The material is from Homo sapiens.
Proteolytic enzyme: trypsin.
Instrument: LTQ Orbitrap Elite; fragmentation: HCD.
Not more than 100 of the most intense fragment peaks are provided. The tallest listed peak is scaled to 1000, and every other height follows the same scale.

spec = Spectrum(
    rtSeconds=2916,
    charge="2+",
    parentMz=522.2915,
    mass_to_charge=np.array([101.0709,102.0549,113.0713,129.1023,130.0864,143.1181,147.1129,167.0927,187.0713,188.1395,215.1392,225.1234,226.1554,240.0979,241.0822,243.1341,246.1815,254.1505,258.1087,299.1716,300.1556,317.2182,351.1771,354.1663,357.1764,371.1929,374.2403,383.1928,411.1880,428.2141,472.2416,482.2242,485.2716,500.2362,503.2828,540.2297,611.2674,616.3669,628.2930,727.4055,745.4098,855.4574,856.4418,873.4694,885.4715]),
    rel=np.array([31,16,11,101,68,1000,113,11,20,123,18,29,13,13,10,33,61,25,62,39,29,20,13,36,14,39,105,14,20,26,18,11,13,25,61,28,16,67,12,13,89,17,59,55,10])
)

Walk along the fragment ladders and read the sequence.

The uncharged mass of the precursor at m/z 522.2915 (2+) is 1042.568 Da.

y ions, from the C-terminus, starting at water plus a proton (19.018):
y1 147.1129: +128.0951 = K
y2 246.1815: +99.0686 = V
y3 317.2182: +71.0367 = A
y4 374.2403: +57.0221 = G
y5 503.2828: +129.0425 = E
y6 616.3669: +113.0841 = L/I
y7 745.4098: +129.0429 = E
y8 873.4694: +128.0596 = Q
Step from the last y ion to MH+: 170.11 = L/I with the terminal +57.02

b series read N-terminus first; origin at a proton (1.007):
b ion 299.1716: +298.1643 = a gap, not read here
b ion 428.2141: +129.0425 = E

We match the spectrum to (+57.02)-LQELEGAVK, calculated mass 1042.566 Da. The steps do not tell L from I, so the letters chosen there are not shown by the ladders.

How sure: probable, 90%
Explained peaks:
101.0709  Q immonium
102.0549  E immonium
129.1023  y1-H2O
130.0864  y1-NH3
143.1181  a1
147.1129  y1
187.0713  EG internal
215.1392  EL-CO internal
225.1234  EL-H2O internal
240.0979  QE-H2O internal
243.1341  EL internal
246.1815  y2
258.1087  QE internal
299.1716  b2
300.1556  LEG internal
317.2182  y3
357.1764  EGAV internal
371.1929  QEL internal
374.2403  y4
411.1880  b3-NH3
428.2141  b3
485.2716  y5-H2O
500.2362  QELE internal
503.2828  y5
616.3669  y6
727.4055  y7-H2O
745.4098  y7
855.4574  y8-H2O
856.4418  y8-NH3
873.4694  y8